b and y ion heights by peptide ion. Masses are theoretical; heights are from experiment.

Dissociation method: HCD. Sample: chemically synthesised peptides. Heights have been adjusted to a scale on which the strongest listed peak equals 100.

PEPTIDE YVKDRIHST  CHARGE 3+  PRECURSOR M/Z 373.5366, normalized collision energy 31
-----
120.066 (I=100) = y1
207.098 (I=62) = y2
263.139 (I=18) = b2
307.174 (I=3) = y5(2+)
331.685 (I=18) = b5(2+)
344.156 (I=21) = y3
364.688 (I=5) = y6(2+)
388.227 (I=5) = b6(2+)
428.735 (I=100) = y7(2+)
456.756 (I=28) = b7(2+)
478.270 (I=59) = y8(2+)
506.261 (I=5) = b4
613.342 (I=26) = y5
662.362 (I=26) = b5
728.369 (I=92) = y6
775.446 (I=8) = b6
856.464 (I=31) = y7
-----

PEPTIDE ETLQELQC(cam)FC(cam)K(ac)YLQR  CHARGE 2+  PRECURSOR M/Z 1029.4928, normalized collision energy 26
-----
175.119 (I=18) = y1
231.098 (I=9) = b2
303.178 (I=28) = y2
344.182 (I=6) = b3
416.262 (I=32) = y3
472.240 (I=9) = b4
579.325 (I=37) = y4
601.283 (I=26) = b5
672.813 (I=2) = y9(2+)
714.367 (I=15) = b6
749.430 (I=17) = y5
842.425 (I=7) = b7
857.906 (I=15) = y12(2+)
909.461 (I=46) = y6
914.448 (I=7) = y13(2+)
1002.456 (I=7) = b8
1056.530 (I=44) = y7
1149.525 (I=2) = b9
1216.560 (I=100) = y8
1344.619 (I=94) = y9
1457.703 (I=48) = y10
1479.661 (I=2) = b11
1586.745 (I=37) = y11
1714.804 (I=7) = y12
-----

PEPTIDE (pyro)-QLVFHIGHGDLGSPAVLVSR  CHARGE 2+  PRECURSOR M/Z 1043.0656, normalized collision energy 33
-----
175.119 (I=23) = y1
262.151 (I=9) = y2
324.192 (I=9) = b3
361.219 (I=7) = y3
471.260 (I=3) = b4
474.303 (I=11) = y4
573.372 (I=4) = y5
608.319 (I=100) = b5
682.868 (I=4) = y14(2+)
721.403 (I=25) = b6
739.410 (I=8) = y15(2+)
741.462 (I=16) = y7
756.883 (I=7) = b15(2+)
778.425 (I=20) = b7
807.939 (I=24) = y16(2+)
828.494 (I=4) = y8
881.473 (I=12) = y17(2+)
885.515 (I=15) = y9
915.484 (I=10) = b8
931.008 (I=3) = y18(2+)
998.599 (I=41) = y10
1087.532 (I=11) = b10
1113.626 (I=7) = y11
1170.648 (I=43) = y12
1200.616 (I=5) = b11
1307.707 (I=25) = y13
1364.728 (I=82) = y14
1477.812 (I=24) = y15
-----

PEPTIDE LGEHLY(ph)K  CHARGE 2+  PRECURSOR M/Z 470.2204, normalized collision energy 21
-----
147.113 (I=17) = y1
171.113 (I=19) = b2
300.155 (I=17) = b3
320.646 (I=16) = y4(2+)
385.168 (I=39) = y5(2+)
390.142 (I=23) = y2
397.168 (I=2) = b6(2+)
413.678 (I=100) = y6(2+)
437.214 (I=18) = b4
503.227 (I=33) = y3
550.298 (I=16) = b5
640.285 (I=50) = y4
793.328 (I=22) = b6
826.349 (I=41) = y6
-----

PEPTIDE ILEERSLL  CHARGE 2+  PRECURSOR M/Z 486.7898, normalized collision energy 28
-----
132.102 (I=5) = y1
227.175 (I=21) = b2
356.218 (I=1) = b3
364.701 (I=2) = b6(2+)
421.243 (I=1) = b7(2+)
430.248 (I=3) = y7(2+)
488.319 (I=3) = y4
617.362 (I=15) = y5
728.394 (I=11) = b6
746.404 (I=100) = y6
841.478 (I=7) = b7
859.488 (I=46) = y7
-----

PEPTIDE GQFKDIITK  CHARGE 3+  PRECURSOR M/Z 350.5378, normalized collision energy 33
-----
147.113 (I=87) = y1
186.087 (I=26) = b2
248.160 (I=100) = y2
333.156 (I=6) = b3
359.229 (I=4) = y6(2+)
361.245 (I=32) = y3
432.763 (I=3) = y7(2+)
474.329 (I=7) = y4
576.278 (I=12) = b5
589.356 (I=26) = y5
717.451 (I=9) = y6
-----

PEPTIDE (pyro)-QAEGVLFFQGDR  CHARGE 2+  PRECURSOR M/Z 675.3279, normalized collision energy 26
-----
175.119 (I=7) = y1
183.076 (I=3) = b2
290.146 (I=2) = y2
312.119 (I=6) = b3
347.167 (I=19) = y3
369.140 (I=55) = b4
441.727 (I=4) = y7(2+)
468.209 (I=76) = b5
475.226 (I=20) = y4
491.261 (I=1) = y8(2+)
581.293 (I=33) = b6
584.293 (I=1) = y10(2+)
622.294 (I=59) = y5
728.361 (I=7) = b7
769.363 (I=90) = y6
882.447 (I=100) = y7
981.515 (I=3) = y8
1038.537 (I=4) = y9
-----

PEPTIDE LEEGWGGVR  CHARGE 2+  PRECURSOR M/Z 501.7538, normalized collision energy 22
-----
175.119 (I=3) = y1
243.134 (I=87) = b2
287.658 (I=1) = y5(2+)
331.209 (I=5) = y3
372.177 (I=14) = b3
380.690 (I=5) = y7(2+)
388.230 (I=28) = y4
429.198 (I=4) = b4
445.212 (I=5) = y8(2+)
574.310 (I=11) = y5
615.277 (I=5) = b5
631.331 (I=34) = y6
760.374 (I=100) = y7
889.416 (I=13) = y8
-----

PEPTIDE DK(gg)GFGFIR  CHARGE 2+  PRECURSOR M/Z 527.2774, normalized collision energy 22
-----
175.119 (I=7) = y1
288.203 (I=8) = y2
358.172 (I=35) = b2
415.194 (I=6) = b3
435.271 (I=3) = y3
469.764 (I=32) = y7(2+)
492.293 (I=24) = y4
562.262 (I=11) = b4
619.283 (I=2) = b5
639.361 (I=15) = y5
696.383 (I=100) = y6
766.352 (I=4) = b6
879.436 (I=6) = b7
-----

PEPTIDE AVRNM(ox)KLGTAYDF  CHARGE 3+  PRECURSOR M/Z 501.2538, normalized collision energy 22
-----
166.086 (I=35) = y1
281.113 (I=16) = y2
327.214 (I=1) = b3
415.239 (I=1) = b7(2+)
494.274 (I=1) = b9(2+)
529.792 (I=15) = b10(2+)
588.292 (I=2) = b5
611.324 (I=23) = b11(2+)
668.838 (I=100) = b12(2+)
-----

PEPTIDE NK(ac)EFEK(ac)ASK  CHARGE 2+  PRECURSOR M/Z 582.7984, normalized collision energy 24
-----
147.113 (I=5) = y1
234.145 (I=14) = y2
285.156 (I=68) = b2
305.182 (I=13) = y3
414.198 (I=21) = b3
475.287 (I=11) = y4
525.777 (I=26) = y8(2+)
561.267 (I=4) = b4
604.330 (I=15) = y5
690.309 (I=2) = b5
751.398 (I=47) = y6
860.415 (I=3) = b6
880.441 (I=100) = y7
931.452 (I=3) = b7
1018.484 (I=2) = b8
1050.547 (I=2) = y8
-----

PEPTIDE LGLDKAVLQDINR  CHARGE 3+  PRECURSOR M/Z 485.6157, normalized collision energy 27
-----
171.113 (I=12) = b2
175.119 (I=3) = y1
284.197 (I=2) = b3
289.162 (I=7) = y2
323.169 (I=3) = y5(2+)
349.216 (I=1) = b7(2+)
379.711 (I=3) = y6(2+)
399.224 (I=2) = b4
402.246 (I=15) = y3
405.758 (I=2) = b8(2+)
429.246 (I=1) = y7(2+)
469.787 (I=1) = b9(2+)
517.273 (I=45) = y4
527.319 (I=7) = b5
528.812 (I=9) = y9(2+)
586.325 (I=17) = y10(2+)
598.356 (I=7) = b6
642.867 (I=25) = y11(2+)
645.331 (I=42) = y5
671.378 (I=100) = y12(2+)
697.424 (I=31) = b7
758.416 (I=20) = y6
810.508 (I=10) = b8
857.484 (I=11) = y7
928.521 (I=12) = y8
1053.594 (I=1) = b10
-----